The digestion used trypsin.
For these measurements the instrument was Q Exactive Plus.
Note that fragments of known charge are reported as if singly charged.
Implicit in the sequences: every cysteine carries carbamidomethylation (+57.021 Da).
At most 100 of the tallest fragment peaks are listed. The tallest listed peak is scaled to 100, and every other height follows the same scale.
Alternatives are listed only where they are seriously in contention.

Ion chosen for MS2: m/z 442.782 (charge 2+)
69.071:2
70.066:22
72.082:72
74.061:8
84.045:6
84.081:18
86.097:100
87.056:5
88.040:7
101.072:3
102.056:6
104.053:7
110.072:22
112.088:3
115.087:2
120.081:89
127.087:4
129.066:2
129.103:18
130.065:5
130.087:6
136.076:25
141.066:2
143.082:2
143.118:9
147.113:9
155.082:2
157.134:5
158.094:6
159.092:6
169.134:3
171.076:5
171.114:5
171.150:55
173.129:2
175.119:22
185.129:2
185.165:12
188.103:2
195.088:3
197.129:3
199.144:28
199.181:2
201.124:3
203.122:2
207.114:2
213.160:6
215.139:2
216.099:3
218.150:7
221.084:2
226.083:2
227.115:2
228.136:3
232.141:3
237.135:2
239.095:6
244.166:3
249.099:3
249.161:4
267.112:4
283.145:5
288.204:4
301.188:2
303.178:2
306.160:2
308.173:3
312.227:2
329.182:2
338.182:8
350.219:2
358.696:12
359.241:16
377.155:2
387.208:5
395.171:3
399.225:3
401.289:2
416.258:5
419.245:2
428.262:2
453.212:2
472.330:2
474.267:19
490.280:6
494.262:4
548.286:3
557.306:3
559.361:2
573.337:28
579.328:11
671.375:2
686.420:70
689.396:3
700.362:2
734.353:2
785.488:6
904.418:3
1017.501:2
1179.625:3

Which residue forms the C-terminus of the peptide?
Arginine, R.

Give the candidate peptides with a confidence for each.
VVIVDAIR 0.99

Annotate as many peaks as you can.
y1 175.12, y2 288.20, y3 359.24, y4 474.27, y5 573.34, y6 686.42, y7 785.49, b2 199.14, b3 312.23, y1-NH3 158.09, a2 171.15, internal-AI-CO 157.13, internal-AI 185.13, internal-VI-CO 185.17, internal-VI 213.16, internal-IVDA 399.23, immonium V 72.08, immonium L/I 86.10, immonium D 88.04, immonium R-NH3 112.09